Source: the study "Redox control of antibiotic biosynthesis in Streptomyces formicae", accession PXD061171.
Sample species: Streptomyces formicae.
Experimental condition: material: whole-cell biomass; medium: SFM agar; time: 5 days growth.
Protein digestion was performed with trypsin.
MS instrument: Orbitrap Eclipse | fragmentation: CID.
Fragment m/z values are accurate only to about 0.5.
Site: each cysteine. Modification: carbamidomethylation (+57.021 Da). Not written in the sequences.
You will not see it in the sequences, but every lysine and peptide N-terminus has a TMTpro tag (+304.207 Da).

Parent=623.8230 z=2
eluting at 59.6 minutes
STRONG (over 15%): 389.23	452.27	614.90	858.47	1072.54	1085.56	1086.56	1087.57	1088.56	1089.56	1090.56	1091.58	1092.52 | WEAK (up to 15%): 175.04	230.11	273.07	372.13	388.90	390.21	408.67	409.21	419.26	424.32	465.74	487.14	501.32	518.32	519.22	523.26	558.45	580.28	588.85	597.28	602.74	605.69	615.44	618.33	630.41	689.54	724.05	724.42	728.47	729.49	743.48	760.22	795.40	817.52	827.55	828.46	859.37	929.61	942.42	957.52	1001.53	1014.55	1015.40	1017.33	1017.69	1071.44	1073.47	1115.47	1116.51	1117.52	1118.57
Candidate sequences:
- FAGYDVDR | almost certain, 99%
Modified residues: only the fixed ones
Formula: C50[13C]7H84N12[15N]2O17
Calculated monoisotopic mass: 1245.6314 Da
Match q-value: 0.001
Specificity: one end was not made by the enzyme
Residues the ladder does not order: none
Explained peaks: 858.47 b5, 1072.54 b7, 389.23 y3, 452.27 b1, 614.90 p-H2O^2, 795.40 y7, 957.52 b6, 523.26 b2, 859.37 b5 M+1, 743.48 b4, 1073.47 b7 M+1, 580.28 b3, 724.42 y6, 487.14 y4-NH3, 175.04 y1, 273.07 y2-NH3, 424.32 a1, 390.21 y3 M+1